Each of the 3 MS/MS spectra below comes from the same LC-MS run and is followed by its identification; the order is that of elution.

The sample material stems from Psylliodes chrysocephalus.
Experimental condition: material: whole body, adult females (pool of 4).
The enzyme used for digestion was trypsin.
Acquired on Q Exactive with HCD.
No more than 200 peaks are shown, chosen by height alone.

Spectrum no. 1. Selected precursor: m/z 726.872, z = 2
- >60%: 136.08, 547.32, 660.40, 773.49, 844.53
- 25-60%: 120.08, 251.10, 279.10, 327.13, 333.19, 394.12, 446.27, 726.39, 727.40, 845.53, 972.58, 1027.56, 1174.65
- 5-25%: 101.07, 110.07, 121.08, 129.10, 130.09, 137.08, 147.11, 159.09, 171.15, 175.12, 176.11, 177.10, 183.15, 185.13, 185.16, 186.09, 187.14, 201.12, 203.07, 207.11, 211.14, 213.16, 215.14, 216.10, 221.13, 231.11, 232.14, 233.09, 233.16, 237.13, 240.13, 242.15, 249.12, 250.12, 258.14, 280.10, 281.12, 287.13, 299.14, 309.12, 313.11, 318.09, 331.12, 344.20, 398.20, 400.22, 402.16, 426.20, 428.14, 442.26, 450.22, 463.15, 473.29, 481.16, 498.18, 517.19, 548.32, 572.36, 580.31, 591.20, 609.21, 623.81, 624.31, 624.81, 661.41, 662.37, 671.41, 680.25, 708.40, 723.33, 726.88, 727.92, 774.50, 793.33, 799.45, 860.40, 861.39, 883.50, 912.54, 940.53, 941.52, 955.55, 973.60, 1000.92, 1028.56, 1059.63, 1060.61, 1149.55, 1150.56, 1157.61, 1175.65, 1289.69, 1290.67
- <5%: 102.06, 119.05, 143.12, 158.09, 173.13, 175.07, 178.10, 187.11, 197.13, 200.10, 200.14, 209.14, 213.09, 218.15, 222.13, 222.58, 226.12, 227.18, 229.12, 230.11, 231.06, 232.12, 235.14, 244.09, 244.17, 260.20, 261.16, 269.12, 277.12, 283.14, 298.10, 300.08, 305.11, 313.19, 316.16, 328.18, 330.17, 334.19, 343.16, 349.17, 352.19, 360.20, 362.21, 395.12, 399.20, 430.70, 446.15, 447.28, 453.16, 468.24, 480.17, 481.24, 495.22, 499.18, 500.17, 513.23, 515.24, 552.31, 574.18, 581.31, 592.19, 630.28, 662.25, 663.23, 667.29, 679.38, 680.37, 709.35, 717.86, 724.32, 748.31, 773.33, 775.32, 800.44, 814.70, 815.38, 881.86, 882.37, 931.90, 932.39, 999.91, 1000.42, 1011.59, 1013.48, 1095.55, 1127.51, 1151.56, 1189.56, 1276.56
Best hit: YDDSQALLTITGR (confidence 99%)
PTMs: none
Calculated mass: 1451.7256 Da
Intensity explained: 50%
Cleavages seen: 11 of 12
Organism: Psylliodes chrysocephalus
Marked peaks: 101.07: imm(Q), 136.08: imm(Y), 137.08: imm(Y) isotope, 158.09: y1-NH3, 175.07: DS-CO internal, 175.12: y1, 185.13: AL internal, 187.14: LT-CO internal, 197.13: LT-H2O internal, 200.10: QA internal, 203.07: DS internal, 215.14: LT internal, 216.10: SQ internal, 227.18: LL internal, 231.06: DD internal, 232.14: y2, 251.10: a2, 269.12: SQA-H2O internal, 279.10: b2, 280.10: b2 isotope, 287.13: SQA internal, 300.08: DDS-H2O internal, 313.11: DSQ-H2O internal, 313.19: QAL internal, 316.16: y3-NH3, 318.09: DDS internal, 331.12: DSQ internal, 333.19: y3, 334.19: y3 isotope, 394.12: b3, 395.12: b3 isotope, 400.22: SQAL internal, 402.16: DSQA internal, 446.15: DDSQ internal, 446.27: y4, 447.28: y4 isotope, 453.16: a4, 463.15: b4-H2O, 481.16: b4, 547.32: y5, 548.32: y5 isotope, 591.20: b5-H2O, 592.19: b5-NH3, 609.21: b5, 660.40: y6, 661.41: y6 isotope, 662.25: b6-H2O, 663.23: b6-NH3, 680.25: b6, 717.86: p-H2O++, 773.49: y7, 774.50: y7 isotope, 775.32: b7-H2O, 793.33: b7, 844.53: y8, 845.53: y8 isotope, 972.58: y9, 1059.63: y10, 1157.61: y11-NH3, 1174.65: y11, 1175.65: y11 isotope

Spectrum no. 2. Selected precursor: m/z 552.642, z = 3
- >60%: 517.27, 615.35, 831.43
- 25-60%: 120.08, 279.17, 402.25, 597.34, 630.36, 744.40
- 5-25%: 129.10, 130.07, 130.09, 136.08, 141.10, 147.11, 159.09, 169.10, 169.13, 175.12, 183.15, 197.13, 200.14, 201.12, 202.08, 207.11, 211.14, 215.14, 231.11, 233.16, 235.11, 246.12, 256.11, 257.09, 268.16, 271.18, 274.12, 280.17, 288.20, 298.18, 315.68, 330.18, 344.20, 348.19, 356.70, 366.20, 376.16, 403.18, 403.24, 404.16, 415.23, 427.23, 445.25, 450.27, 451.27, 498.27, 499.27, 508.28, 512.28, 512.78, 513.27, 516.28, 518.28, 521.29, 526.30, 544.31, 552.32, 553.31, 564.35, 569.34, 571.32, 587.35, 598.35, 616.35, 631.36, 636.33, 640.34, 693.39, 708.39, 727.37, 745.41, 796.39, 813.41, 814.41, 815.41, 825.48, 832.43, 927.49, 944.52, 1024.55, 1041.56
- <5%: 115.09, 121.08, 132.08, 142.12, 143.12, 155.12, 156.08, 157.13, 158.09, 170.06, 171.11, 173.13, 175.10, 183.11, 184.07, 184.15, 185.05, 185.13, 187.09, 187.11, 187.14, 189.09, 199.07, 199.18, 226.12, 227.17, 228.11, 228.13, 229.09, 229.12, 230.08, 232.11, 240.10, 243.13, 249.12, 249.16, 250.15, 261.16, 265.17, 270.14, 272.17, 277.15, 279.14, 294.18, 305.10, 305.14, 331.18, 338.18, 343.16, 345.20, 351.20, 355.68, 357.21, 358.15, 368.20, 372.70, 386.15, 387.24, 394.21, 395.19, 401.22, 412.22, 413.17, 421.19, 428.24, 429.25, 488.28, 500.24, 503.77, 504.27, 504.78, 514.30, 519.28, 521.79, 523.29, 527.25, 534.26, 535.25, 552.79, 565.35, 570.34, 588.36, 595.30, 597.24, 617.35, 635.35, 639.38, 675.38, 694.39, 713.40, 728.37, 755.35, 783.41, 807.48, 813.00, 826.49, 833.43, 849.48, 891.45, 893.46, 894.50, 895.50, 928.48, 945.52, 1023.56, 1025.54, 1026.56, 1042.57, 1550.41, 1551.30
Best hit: APVFTVPLSNIDNLR (confidence 99%)
PTMs: none
Calculated mass: 1654.9043 Da
Intensity explained: 64%
Cleavages seen: 13 of 14
Organism: Psylliodes chrysocephalus
Marked peaks: 120.08: imm(F), 121.08: imm(F) isotope, 141.10: a2, 158.09: y1-NH3, 169.10: b2, 169.13: PV-CO internal, 173.13: TV-CO internal, 175.12: y1, 183.11: TV-H2O internal, 183.15: PL-CO internal, 184.07: SN-H2O internal, 184.15: PL-CO internal isotope, 197.13: PV internal, 200.14: NI-CO internal, 201.12: TV internal, 202.08: SN internal, 211.14: PL internal, 228.13: NI internal, 229.12: ID internal, 230.08: DN internal, 231.11: FT-H2O internal, 232.11: FT-H2O internal isotope, 249.12: FT internal, 250.15: b3-H2O, 268.16: b3, 271.18: y2-NH3, 280.17: TVP-H2O internal, 288.20: y2, 298.18: TVP internal, 315.68: y5++, 330.18: VFT-H2O internal, 331.18: VFT-H2O internal isotope, 343.16: NID internal, 344.20: PVF internal, 345.20: PVF internal isotope, 348.19: VFT internal, 372.70: y6++, 387.24: a4, 402.25: y3, 412.22: PLSN internal, 415.23: b4, 445.25: PVFT internal, 498.27: b5-H2O, 499.27: b5-H2O isotope, 500.24: y4-NH3, 512.28: y9-H2O++, 512.78: y9-NH3++, 516.28: b5, 517.27: y4, 518.28: y4 isotope, 519.28: y4 2nd isotope, 521.29: y9++, 521.79: y9++ isotope, 544.31: PVFTV internal, 587.35: a6, 588.36: a6 isotope, 597.34: b6-H2O, 598.35: b6-H2O isotope, 615.35: b6, 616.35: b6 isotope, 617.35: b6 2nd isotope, 630.36: y5, 631.36: y5 isotope, 727.37: y6-NH3, 728.37: y6-NH3 isotope, 744.40: y6, 745.41: y6 isotope, 807.48: b8-H2O, 813.41: y7-H2O, 814.41: y7-NH3, 815.41: y7-NH3 isotope, 825.48: b8, 831.43: y7, 832.43: y7 isotope, 833.43: y7 2nd isotope, 894.50: b9-H2O, 895.50: b9-H2O isotope, 927.49: y8-NH3, 928.48: y8-NH3 isotope, 944.52: y8, 945.52: y8 isotope, 1023.56: y9-H2O, 1024.55: y9-NH3, 1041.56: y9, 1042.57: y9 isotope

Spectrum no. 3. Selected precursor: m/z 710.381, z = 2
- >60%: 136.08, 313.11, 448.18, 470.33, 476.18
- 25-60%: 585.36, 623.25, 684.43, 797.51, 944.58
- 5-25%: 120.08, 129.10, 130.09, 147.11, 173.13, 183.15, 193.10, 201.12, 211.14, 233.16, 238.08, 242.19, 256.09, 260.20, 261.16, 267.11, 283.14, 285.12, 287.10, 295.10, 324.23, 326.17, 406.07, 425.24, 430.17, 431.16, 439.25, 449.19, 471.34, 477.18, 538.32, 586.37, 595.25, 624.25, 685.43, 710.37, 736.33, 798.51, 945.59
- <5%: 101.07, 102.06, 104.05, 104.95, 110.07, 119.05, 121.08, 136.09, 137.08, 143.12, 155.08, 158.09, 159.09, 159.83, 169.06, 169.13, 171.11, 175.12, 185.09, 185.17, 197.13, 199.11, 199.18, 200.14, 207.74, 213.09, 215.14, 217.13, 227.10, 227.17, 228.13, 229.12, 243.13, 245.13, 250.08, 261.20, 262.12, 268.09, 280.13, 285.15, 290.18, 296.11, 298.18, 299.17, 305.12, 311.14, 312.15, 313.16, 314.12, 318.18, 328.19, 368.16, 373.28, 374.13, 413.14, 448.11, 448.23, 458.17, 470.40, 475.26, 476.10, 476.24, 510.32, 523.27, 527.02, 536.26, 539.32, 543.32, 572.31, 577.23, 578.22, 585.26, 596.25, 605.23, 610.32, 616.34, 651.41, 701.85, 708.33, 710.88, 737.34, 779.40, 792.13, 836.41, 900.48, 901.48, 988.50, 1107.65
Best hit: (-17.03)-QGSGYFLVDPILK (confidence 99%)
PTMs: cyclisation to pyroglutamate on the N-terminus
Calculated mass: 1418.7446 Da
Intensity explained: 84%
Cleavages seen: 11 of 12
Organism: Psylliodes chrysocephalus
Marked peaks: 101.07: imm(Q), 120.08: imm(F), 121.08: imm(F) isotope, 129.10: y1-H2O, 130.09: y1-NH3, 136.08: imm(Y), 137.08: imm(Y) isotope, 147.11: y1, 169.06: b2, 183.15: PI-CO internal, 185.09: DP-CO internal, 199.18: IL-CO internal, 211.14: PI internal, 213.09: DP internal, 227.17: IL internal, 233.16: FL-CO internal, 238.08: b3-H2O, 242.19: y2-H2O, 256.09: b3, 260.20: y2, 261.16: FL internal, 261.20: y2 isotope, 283.14: YF-CO internal, 285.12: a4, 295.10: b4-H2O, 296.11: b4-H2O isotope, 311.14: YF internal, 312.15: VDP internal, 313.11: b4, 313.16: VDP internal isotope, 314.12: b4 isotope, 324.23: PIL internal, 326.17: DPI internal, 328.19: LVD internal, 368.16: GYF internal, 373.28: y3, 425.24: LVDP internal, 439.25: DPIL internal, 448.18: a5, 449.19: a5 isotope, 458.17: b5-H2O, 470.33: y4, 471.34: y4 isotope, 475.26: FLVD internal, 476.18: b5, 477.18: b5 isotope, 585.36: y5, 586.37: y5 isotope, 595.25: a6, 596.25: a6 isotope, 605.23: b6-H2O, 623.25: b6, 624.25: b6 isotope, 684.43: y6, 685.43: y6 isotope, 708.33: a7, 736.33: b7, 797.51: y7, 798.51: y7 isotope, 944.58: y8, 945.59: y8 isotope, 1107.65: y9